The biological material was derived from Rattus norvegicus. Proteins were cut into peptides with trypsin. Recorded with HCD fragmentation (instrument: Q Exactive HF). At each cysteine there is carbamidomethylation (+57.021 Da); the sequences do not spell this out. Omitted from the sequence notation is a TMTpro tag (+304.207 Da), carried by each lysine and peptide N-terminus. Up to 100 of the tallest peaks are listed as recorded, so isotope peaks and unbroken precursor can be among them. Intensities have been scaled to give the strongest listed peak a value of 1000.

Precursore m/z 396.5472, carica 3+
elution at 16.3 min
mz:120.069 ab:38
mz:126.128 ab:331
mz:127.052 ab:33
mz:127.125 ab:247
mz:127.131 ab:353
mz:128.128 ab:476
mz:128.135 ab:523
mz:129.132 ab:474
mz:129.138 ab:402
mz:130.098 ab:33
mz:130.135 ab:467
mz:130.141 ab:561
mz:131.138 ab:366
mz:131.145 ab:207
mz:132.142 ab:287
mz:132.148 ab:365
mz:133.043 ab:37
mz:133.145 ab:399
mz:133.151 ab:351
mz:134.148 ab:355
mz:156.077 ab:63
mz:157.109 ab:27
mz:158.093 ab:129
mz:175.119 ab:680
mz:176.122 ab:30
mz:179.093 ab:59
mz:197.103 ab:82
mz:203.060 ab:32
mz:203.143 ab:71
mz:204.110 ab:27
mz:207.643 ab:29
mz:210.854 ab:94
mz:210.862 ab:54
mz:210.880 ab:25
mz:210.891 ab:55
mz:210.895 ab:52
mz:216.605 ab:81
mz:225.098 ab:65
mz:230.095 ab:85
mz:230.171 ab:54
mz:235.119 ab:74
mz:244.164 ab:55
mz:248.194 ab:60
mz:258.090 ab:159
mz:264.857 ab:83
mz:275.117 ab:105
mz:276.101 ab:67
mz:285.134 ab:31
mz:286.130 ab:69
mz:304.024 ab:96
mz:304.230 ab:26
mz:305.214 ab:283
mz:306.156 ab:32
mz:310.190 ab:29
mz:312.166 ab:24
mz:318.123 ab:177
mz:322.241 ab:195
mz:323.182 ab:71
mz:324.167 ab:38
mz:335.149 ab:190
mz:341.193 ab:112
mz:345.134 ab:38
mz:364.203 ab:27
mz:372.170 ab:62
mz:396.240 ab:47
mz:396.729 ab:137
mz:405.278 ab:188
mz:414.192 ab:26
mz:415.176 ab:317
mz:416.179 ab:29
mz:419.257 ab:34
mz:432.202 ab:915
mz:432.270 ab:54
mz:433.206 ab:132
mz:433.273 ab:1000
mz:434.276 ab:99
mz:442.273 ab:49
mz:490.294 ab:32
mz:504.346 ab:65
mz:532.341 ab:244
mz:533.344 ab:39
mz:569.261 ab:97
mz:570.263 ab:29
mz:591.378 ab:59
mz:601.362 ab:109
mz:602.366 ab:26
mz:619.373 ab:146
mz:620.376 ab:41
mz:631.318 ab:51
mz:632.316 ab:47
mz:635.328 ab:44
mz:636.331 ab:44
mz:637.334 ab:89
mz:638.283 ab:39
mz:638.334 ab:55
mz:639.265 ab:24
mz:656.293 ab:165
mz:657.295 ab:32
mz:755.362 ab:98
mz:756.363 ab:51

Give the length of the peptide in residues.
7 residues in total.

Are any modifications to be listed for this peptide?
No, none to report.

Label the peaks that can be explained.
175.119 y1, 335.149 y2, 432.202 y3, 216.605 y3^2, 569.261 y4, 285.134 y4^2, 656.293 y5, 755.362 y6, 433.273 b1, 532.341 b2, 619.373 b3, 157.109 y1-18, 158.093 y1-17, 318.123 y2-17, 414.192 y3-18, 415.176 y3-17, 638.283 y5-18, 639.265 y5-17, 601.362 b3-18, 405.278 a1, 504.346 a2, 591.378 a3, 197.103 int. SH-28, 225.098 int. SH, 230.095 int. PC-28, 235.119 int. HP, 258.090 int. PC, 306.156 int. VSH-18, 324.167 int. VSH, 133.043 imm(C(cam)), 305.214 intact tag, 126.128 tag reporter, 127.125 tag reporter, 127.131 tag reporter, 128.128 tag reporter, 128.135 tag reporter, 129.132 tag reporter, 129.138 tag reporter, 130.135 tag reporter, 130.141 tag reporter, 131.138 tag reporter, 131.145 tag reporter, 132.142 tag reporter, 132.148 tag reporter, 133.145 tag reporter, 133.151 tag reporter, 134.148 tag reporter, 176.122 y1 13C, 416.179 y3-17 13C, 433.206 y3 13C, 434.276 b1 13C, 533.344 b2 13C, 570.263 y4 13C, 602.366 b3-18 13C, 620.376 b3 13C, 657.295 y5 13C, 756.363 y6 13C

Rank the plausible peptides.
QVSHPCR
Confidence: secure, 99%
Close rivals: none found

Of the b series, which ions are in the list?
b1, b2 and b3.

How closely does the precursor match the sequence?
Computed m/z 396.5473, giving -0.3 ppm error.

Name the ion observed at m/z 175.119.
The peak at m/z 175.119 is y1: the last residue (R), charge 1+.

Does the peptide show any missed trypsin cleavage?
Missed sites: 0.